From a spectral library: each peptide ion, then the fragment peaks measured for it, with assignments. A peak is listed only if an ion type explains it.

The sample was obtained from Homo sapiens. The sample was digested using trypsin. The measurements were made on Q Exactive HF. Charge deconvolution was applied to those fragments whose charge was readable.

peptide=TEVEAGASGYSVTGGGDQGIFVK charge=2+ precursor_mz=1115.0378
* 147.113  0.21 y1
* 201.123  0.09 internal VT
* 203.102  0.21 a2
* 211.107  0.08 internal EV-H2O
* 213.086  0.09 b2-H2O
* 229.118  0.28 internal EV
* 231.097  1.00 b2
* 246.180  0.16 y2
* 300.154  0.15 internal VEA
* 312.156  0.10 b3-H2O
* 329.142  0.07 internal EAGA
* 330.166  0.38 b3
* 393.249  0.49 y3
* 395.154  0.08 internal SGYS
* 441.197  0.12 b4-H2O
* 459.209  0.25 b4
* 506.331  0.08 y4
* 512.237  0.08 b5-H2O
* 563.354  0.27 y5
* 569.248  0.15 b6-H2O
* 640.290  0.24 b7-H2O
* 658.308  0.12 b7
* 674.392  0.28 y6-NH3
* 691.412  0.49 y6
* 863.453  0.16 y8
* 920.468  0.16 y9
* 977.500  0.70 y10
* 1078.548  0.88 y11
* 1264.648  0.61 y13
* 1427.700  0.12 y14
* 1484.737  0.25 y15
* 1553.766  0.07 y16-H2O
* 1554.740  0.07 y16-NH3
* 1571.766  0.56 y16
* 1699.835  0.23 y18
* 1770.841  0.26 y19
Confidence: very strong

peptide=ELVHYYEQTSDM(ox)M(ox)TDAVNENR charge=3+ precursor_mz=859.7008
* 175.119  0.48 y1
* 243.133  0.16 b2
* 263.066  0.14 internal DM(ox)
* 289.161  0.39 y2
* 295.076  0.19 internal M(ox)M(ox)
* 461.246  0.16 b4-H2O
* 479.256  0.23 b4
* 532.245  1.00 y4
* 631.312  0.66 y5
* 642.320  0.29 b5
* 702.351  0.84 y6
* 805.383  0.19 b6
* 817.380  0.91 y7
* 916.406  0.16 b7-H2O
* 918.437  0.63 y8
* 934.423  0.81 b7
* 1001.466  0.24 y9-CH4SO
* 1062.478  0.40 b8
* 1065.456  0.19 y9
Confidence: very strong

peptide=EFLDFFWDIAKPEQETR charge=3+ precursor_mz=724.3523
* 159.092  0.13 immonium W
* 175.119  0.08 y1
* 200.139  0.07 internal AK
* 201.124  0.06 internal LD-CO
* 229.118  0.13 internal LD
* 235.108  0.07 internal DF-CO
* 249.123  0.46 a2
* 259.106  0.05 b2-H2O
* 263.102  0.11 internal DF
* 267.150  0.07 internal FF-CO
* 276.166  0.12 y2
* 277.118  0.13 b2
* 295.142  0.04 internal FF
* 302.113  0.09 internal WD
* 306.163  0.04 internal FW-CO
* 334.155  0.06 internal FW
* 372.193  0.06 b3-H2O
* 376.186  0.05 internal FLD
* 380.190  0.03 y6++
* 410.171  0.06 internal DFF
* 415.195  0.05 internal WDI
* 449.181  0.19 internal FWD
* 487.219  0.12 b4-H2O
* 533.267  0.12 y4
* 593.807  0.09 y10++
* 759.363  1.00 y6
* 887.458  0.28 y7
* 891.428  0.10 y14++
* 958.491  0.43 y8
* 1071.575  0.17 y9
* 1372.690  0.05 y11
Confidence: very strong

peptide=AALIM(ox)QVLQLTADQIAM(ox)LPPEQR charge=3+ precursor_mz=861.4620
* 173.091  0.02 internal TA
* 175.119  0.05 y1
* 183.149  0.04 internal LP-CO
* 187.071  0.02 internal AD
* 211.144  0.06 internal LP
* 219.080  0.05 internal AM(ox)
* 242.148  0.06 internal LQ
* 244.092  0.05 internal DQ
* 256.164  0.11 b3
* 276.101  0.03 internal M(ox)Q
* 288.119  0.04 internal TAD
* 303.176  0.12 y2
* 315.129  0.05 internal ADQ
* 332.162  0.02 internal IAM(ox)
* 369.249  0.03 b4
* 375.168  0.04 internal M(ox)QV
* 416.176  0.03 internal TADQ
* 512.247  0.02 y4-NH3
* 529.268  0.15 y4
* 608.314  0.02 y5-H2O
* 609.302  0.06 y5-NH3
* 626.324  1.00 y5
* 644.346  0.04 b6
* 715.418  0.03 a7
* 739.405  0.16 y6
* 743.411  0.16 b7
* 822.438  0.07 y7-CH4SO
* 856.494  0.09 b8
* 886.446  0.08 y7
* 893.484  0.19 y8-CH4SO
* 957.477  0.20 y8
* 984.551  0.07 b9
* 1070.552  0.04 y9
* 1097.624  0.07 b10
Confidence: very strong

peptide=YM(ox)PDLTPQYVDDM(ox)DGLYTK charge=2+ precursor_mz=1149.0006
* 147.112  0.11 y1
* 247.107  0.10 b2-CH4SO
* 248.160  0.16 y2
* 311.105  0.67 b2
* 326.170  0.58 internal PDL
* 389.181  0.14 internal PQY
* 411.221  0.19 y3
* 427.220  0.44 internal PDLT
* 488.251  0.14 internal PQYV
* 572.271  0.14 b5-CH4SO
* 581.331  0.33 y5
* 673.315  0.35 b6-CH4SO
* 718.302  0.12 internal PQYVDD
* 779.388  0.14 y7-CH4SO
* 843.381  0.13 y7
* 894.413  0.15 y8-CH4SO
* 958.409  0.15 y8
* 1009.443  0.18 y9-CH4SO
* 1073.441  0.16 y9
* 1172.513  0.10 y10
* 1496.689  1.00 y13-CH4SO
* 1560.680  0.52 y13
* 1661.729  0.11 y14
Confidence: very strong